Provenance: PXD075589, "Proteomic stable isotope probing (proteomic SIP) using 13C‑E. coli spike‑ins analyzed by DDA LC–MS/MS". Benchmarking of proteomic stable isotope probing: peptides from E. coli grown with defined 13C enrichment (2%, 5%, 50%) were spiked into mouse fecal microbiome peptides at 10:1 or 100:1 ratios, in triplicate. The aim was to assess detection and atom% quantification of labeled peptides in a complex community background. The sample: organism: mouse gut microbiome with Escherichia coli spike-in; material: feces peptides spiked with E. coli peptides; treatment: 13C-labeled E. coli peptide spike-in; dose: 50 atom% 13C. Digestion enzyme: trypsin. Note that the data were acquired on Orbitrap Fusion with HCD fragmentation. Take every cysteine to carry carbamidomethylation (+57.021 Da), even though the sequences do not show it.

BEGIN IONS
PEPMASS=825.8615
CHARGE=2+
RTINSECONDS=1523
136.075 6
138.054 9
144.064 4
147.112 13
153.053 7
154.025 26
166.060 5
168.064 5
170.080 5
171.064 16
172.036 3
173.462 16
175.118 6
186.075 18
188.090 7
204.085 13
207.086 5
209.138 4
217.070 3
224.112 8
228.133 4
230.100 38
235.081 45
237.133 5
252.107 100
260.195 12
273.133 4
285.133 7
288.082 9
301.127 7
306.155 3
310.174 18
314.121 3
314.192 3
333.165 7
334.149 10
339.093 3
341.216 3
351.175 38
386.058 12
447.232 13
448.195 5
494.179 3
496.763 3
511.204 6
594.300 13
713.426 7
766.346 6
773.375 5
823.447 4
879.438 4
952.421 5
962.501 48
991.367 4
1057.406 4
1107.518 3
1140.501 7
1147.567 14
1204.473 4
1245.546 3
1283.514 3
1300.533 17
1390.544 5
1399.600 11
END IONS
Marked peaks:
m/z 147.11: y1 +K
m/z 310.17: y2 +Y
m/z 447.23: y3 +H
m/z 594.30: y4 +F
m/z 766.35: y6 +GD
m/z 952.42: y7 +W
m/z 1140.50: y9 +ST
m/z 1300.53: y10 +C
m/z 1399.60: y11 +V
m/z 252.11: b2 +NH
m/z 351.18: b3 +V
m/z 511.20: b4 +C
m/z 1057.41: b9
m/z 1204.47: b10 +F
m/z 1283.51: y10-NH3
m/z 235.08: b2-NH3
m/z 333.17: b3-H2O
m/z 334.15: b3-NH3
m/z 494.18: b4-NH3
m/z 224.11: a2
m/z 209.14: internal HV-CO
m/z 237.13: internal HV
m/z 273.13: internal HY-CO
m/z 285.13: internal FH
m/z 301.13: internal HY
m/z 448.20: internal FHY
m/z 136.08: imm(Y)
Sequences that fit: {"NHVCSTWGDFHYK": "99%"}
PTMs: only the fixed ones
Chemical formula: C74H99N21O21S
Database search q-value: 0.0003